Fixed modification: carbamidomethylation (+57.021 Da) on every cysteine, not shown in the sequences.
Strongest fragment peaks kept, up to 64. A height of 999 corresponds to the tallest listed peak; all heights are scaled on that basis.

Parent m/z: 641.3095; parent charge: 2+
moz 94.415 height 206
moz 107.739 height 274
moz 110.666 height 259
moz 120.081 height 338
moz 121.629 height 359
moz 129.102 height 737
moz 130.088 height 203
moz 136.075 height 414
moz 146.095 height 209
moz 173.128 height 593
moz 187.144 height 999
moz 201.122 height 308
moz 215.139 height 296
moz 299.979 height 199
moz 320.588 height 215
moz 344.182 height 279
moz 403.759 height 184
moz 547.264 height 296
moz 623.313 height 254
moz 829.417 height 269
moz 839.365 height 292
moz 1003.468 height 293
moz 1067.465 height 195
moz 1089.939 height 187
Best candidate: TLEVYEPM[+15.9949]QR
Certainty: 90%
Formula: C55H88N14O19S | Share of listed intensity explained: 35% | Bonds covered: 4 of 9 | Protein: glutamine--tRNA ligase (ASPBRDRAFT_46616, A0A1L9UA31) | Location: 307-316 | Protein's organism: Aspergillus brasiliensis | Residues the ladder does not order: T1-L2, Y5-E6, P7-R10
Ions assigned:
* 187.144 = a2
* 136.075 = imm(Y)
* 215.139 = b2
* 547.264 = y4
* 839.365 = y6
* 344.182 = b3
* 1067.465 = y8

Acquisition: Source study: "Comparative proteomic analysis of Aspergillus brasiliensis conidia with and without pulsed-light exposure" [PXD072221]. This sample is of Aspergillus brasiliensis CBS 101740 origin. The digestion used trypsin. The mass spectrometer was Q Exactive HF.